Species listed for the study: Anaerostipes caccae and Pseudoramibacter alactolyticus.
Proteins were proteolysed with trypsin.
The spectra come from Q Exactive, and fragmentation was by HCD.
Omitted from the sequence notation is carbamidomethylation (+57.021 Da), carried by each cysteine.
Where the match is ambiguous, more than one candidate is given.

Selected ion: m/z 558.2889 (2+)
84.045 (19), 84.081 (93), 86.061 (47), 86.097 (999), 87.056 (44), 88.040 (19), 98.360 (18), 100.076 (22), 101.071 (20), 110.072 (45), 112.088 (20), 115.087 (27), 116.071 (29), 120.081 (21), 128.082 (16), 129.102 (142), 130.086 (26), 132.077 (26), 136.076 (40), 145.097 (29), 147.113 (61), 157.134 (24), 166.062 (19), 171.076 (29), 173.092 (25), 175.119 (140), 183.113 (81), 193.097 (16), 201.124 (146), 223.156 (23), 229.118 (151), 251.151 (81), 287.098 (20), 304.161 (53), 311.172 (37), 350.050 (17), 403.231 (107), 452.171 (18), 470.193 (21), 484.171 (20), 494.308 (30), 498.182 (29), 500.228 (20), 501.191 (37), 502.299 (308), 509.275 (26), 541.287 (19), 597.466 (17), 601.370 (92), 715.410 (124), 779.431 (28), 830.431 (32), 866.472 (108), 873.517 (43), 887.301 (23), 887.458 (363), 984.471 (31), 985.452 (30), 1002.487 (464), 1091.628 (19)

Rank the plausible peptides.
- IDGDNVVVER	very high

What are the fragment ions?
175.119 is y1 | 304.161 is y2 | 403.231 is y3 | 502.299 is y4 | 601.370 is y5 | 715.410 is y6 | 830.431 is y7 | 887.458 is y8 | 1002.487 is y9 | 229.118 is b2 | 984.471 is y9-H2O | 985.452 is y9-NH3 | 498.182 is b5-NH3 | 201.124 is a2 | 287.098 is int. GDN | 84.045 is imm(E-H2O) | 86.097 is imm(L/I) | 87.056 is imm(N) | 88.040 is imm(D) | 112.088 is imm(R-NH3)